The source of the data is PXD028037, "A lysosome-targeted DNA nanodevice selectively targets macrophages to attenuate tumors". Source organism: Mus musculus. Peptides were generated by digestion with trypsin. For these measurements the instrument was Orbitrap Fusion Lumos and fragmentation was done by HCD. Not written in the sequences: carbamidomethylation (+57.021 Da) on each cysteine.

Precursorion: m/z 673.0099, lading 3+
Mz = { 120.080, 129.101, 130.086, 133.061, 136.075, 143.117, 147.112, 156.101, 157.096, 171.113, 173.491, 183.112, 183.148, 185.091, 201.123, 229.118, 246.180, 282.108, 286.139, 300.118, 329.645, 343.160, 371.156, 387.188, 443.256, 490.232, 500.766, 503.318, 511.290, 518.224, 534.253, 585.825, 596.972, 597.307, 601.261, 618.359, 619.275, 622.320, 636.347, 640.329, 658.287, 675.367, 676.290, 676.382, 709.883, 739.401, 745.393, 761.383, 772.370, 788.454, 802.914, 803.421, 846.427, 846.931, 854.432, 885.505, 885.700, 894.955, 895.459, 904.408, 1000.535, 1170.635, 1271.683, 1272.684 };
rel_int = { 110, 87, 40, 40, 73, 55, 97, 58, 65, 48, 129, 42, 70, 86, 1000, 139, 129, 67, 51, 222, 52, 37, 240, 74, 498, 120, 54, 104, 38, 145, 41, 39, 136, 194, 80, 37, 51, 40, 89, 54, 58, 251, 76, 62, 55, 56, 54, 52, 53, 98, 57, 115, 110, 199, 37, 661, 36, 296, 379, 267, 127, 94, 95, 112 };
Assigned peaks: {"201.123": "a2", "885.505": "y8", "443.256": "y8²⁺", "895.459": "y17²⁺+i", "894.955": "y17²⁺", "904.408": "b9", "675.367": "y6", "371.156": "int PSDA", "300.118": "int PSD", "846.931": "y16²⁺+i", "597.307": "y17³⁺+i", "518.224": "int PSDAF", "229.118": "b2", "596.972": "y17³⁺", "246.180": "y2", "1000.535": "y9", "1272.684": "y12+i", "120.080": "immonium F", "846.427": "y16²⁺", "503.318": "y4", "788.454": "y7", "147.112": "y1", "1271.683": "y12", "1170.635": "y11", "636.347": "y12²⁺", "129.101": "y1-H2O", "185.091": "int PS", "387.188": "int TGLD", "282.108": "int PSD-H2O", "157.096": "int PS-CO", "802.914": "y15²⁺", "143.117": "int GL-CO", "709.883": "y13²⁺", "500.766": "y9²⁺", "745.393": "y14²⁺", "640.329": "int PLGDKE", "619.275": "int PSDAFT", "286.139": "int GLD", "171.113": "int GL", "130.086": "y1-NH3", "585.825": "y11²⁺", "511.290": "int PLGDK"}
Sequences that fit:
#1 DIPSDAFTGLDPLGDKEVK 99%
Molecular formula: C89H141N21O32
Matched intensity: 83%
Protein: Disabled homolog 2 (Dab2, P98078)
Species: Mus musculus
Observed mass: 2016.008 Da
Order not shown by the fragments: D1-I2, G14-D15, K16-E17